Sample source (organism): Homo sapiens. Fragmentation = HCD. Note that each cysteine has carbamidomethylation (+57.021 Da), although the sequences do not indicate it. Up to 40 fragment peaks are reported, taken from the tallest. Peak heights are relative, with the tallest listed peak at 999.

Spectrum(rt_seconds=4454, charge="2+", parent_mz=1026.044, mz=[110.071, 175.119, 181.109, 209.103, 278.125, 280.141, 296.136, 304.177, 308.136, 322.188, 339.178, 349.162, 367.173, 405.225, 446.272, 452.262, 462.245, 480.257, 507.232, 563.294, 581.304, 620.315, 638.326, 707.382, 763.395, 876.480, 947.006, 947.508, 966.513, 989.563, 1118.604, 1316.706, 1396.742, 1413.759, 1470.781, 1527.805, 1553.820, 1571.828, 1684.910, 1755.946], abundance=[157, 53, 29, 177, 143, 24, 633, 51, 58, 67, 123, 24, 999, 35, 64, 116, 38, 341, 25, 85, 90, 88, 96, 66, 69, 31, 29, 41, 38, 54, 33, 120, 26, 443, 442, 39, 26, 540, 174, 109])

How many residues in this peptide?
The peptide is 20 residues long.

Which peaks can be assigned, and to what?
imm H (110.071) | y1 (175.119) | int AH-CO (181.109) | int AH (209.103) | b3-H2O (278.125) | int AHA (280.141) | b3 (296.136) | int HAI (322.188) | a4 (339.178) | b4-H2O (349.162) | b4 (367.173) | y4 (446.272) | a5 (452.262) | b5-H2O (462.245) | b5 (480.257) | b6-H2O (563.294) | b6 (581.304) | b7-H2O (620.315) | b7 (638.326) | y13++ (707.382) | y7 (763.395) | y8 (876.480) | y18++ (947.006) | y18++ isotope (947.508) | y9 (989.563) | y10 (1118.604) | y12 (1316.706) | y13-NH3 (1396.742) | y13 (1413.759) | y14 (1470.781) | y15-H2O (1553.820) | y15 (1571.828) | y16 (1684.910) | y17 (1755.946)

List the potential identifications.
SAHAITGPPTELITSEVTAR - 0.99

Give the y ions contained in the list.
y1, y4, y7, y8, y9, y10, y12, y13, y14, y15, y16, y17 and y18.